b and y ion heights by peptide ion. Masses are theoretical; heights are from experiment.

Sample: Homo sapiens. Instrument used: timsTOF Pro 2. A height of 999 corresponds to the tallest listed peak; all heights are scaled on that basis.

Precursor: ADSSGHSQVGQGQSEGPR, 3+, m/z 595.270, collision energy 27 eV
329.193 393 y3
365.678 670 y7 2+
385.657 508 b8 2+
429.707 352 y8 2+
435.191 999 b9 2+
458.218 421 y9 2+
458.236 306 y4
463.702 450 b10 2+
527.731 277 b11 2+
545.268 335 y5
555.216 519 b6
556.242 387 b12 2+
620.271 566 b13 2+
642.248 439 b7
663.787 450 b14 2+
673.326 323 y6
712.337 566 y14 2+
728.308 121 b15 2+
730.348 560 y7
755.853 508 y15 2+
756.819 162 b16 2+
770.306 318 b8
799.369 519 y16 2+
856.883 115 y17 2+
858.406 445 y8
869.375 283 b9
915.428 231 y9
926.396 306 b10
1014.496 335 y10
1054.455 266 b11

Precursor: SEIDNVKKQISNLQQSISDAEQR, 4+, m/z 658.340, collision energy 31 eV
303.178 94 y2
432.220 143 y3
503.257 101 y4
517.249 161 y9 2+
559.236 102 b5
618.284 125 y5
658.304 236 b6
678.859 141 b12 2+
705.316 999 y6
735.402 125 b13 2+
786.399 78 b7
799.431 129 b14 2+
818.400 187 y7
863.460 109 b15 2+
905.432 131 y8
906.976 134 b16 2+
914.494 71 b8
1033.491 97 y9
1242.669 85 b11

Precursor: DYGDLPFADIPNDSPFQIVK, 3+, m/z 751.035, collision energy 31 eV
336.119 644 b3
564.230 821 b5
572.803 794 y10 2+
629.346 999 y11 2+
634.392 523 y5
661.283 747 b6
731.445 728 y6
808.351 495 b7
818.477 887 y7
844.438 103 y15 2+
900.980 514 y16 2+
933.504 486 y8
994.415 635 b9
1047.547 458 y9
1107.499 196 b10
1144.600 261 y10
1257.684 523 y11
1318.595 271 b12
1520.654 663 b14

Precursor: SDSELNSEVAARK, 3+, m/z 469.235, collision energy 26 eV
303.214 248 y2
374.251 592 y3
380.719 645 y7 2+
419.141 637 b4
437.741 804 y8 2+
445.288 849 y4
494.283 521 y9 2+
532.225 442 b5
544.357 999 y5
558.804 548 y10 2+
602.320 769 y11 2+
646.268 521 b6
659.833 566 y12 2+
673.399 707 y6
733.300 230 b7
760.431 866 y7
874.474 539 y8
987.558 230 y9